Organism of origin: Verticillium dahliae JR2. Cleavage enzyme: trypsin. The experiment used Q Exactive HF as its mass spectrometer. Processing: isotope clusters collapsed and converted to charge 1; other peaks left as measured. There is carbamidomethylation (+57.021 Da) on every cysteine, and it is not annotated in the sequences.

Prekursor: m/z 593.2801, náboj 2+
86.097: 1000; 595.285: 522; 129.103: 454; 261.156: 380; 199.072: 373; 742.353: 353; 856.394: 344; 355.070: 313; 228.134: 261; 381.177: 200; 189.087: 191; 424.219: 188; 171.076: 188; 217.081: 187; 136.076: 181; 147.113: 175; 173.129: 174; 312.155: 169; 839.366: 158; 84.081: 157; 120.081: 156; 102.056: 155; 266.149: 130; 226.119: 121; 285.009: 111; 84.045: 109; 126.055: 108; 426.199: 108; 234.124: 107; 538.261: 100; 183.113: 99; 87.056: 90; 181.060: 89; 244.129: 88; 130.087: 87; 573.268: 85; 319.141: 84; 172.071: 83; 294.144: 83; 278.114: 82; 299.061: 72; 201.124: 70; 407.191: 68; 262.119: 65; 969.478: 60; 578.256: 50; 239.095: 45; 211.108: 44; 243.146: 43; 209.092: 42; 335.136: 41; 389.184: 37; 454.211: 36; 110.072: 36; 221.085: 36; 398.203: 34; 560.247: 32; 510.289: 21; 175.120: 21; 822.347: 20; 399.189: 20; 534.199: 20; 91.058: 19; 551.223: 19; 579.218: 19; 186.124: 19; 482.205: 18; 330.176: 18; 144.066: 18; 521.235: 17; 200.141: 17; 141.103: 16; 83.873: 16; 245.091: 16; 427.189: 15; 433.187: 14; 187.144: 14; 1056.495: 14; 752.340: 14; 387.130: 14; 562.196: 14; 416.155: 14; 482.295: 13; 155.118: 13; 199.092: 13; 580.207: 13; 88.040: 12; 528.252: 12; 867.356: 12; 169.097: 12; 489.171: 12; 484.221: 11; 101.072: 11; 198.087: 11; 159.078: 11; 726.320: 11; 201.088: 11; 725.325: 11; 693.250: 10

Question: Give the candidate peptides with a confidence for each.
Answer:
* ESLNFGNYNK: 99%

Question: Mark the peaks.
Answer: 84.045 is immonium E-H2O, 84.081 is immonium K-NH3, 86.097 is immonium L/I, 87.056 is immonium N, 102.056 is a1, 120.081 is immonium F, 129.103 is y1-H2O, 130.087 is y1-NH3, 136.076 is immonium Y, 147.113 is y1, 172.071 is int GN, 173.129 is int SL-CO, 183.113 is int SL-H2O, 189.087 is a2, 199.072 is b2-H2O, 200.141 is int LN-CO, 201.124 is int SL, 217.081 is b2, 228.134 is int LN, 234.124 is int NF-CO, 243.146 is y2-H2O, 244.129 is y2-NH3, 261.156 is y2, 262.119 is int NF, 278.114 is int NY, 312.155 is b3-H2O, 319.141 is int NFG, 335.136 is int GNY, 407.191 is y3-NH3, 424.219 is y3, 426.199 is b4-H2O, 482.205 is int FGNY, 521.235 is y4-NH3, 538.261 is y4, 573.268 is b5-H2O, 578.256 is y5-NH3, 595.285 is y5, 725.325 is y6-NH3, 742.353 is y6, 839.366 is y7-NH3, 856.394 is y7, 969.478 is y8

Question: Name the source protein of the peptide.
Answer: Cerevisin (BJF96_g5295, L7W2D0), residues 169 to 178.

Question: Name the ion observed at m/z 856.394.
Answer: The ion y7 gives the peak at m/z 856.394; it corresponds to the last 7 residues (NFGNYNK), charge 1+.

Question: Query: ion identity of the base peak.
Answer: It is immonium L/I at m/z 86.097: the immonium ion of leucine or isoleucine.

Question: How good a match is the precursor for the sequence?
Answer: Since the calculated m/z is 593.2804, the error works out to -0.5 ppm.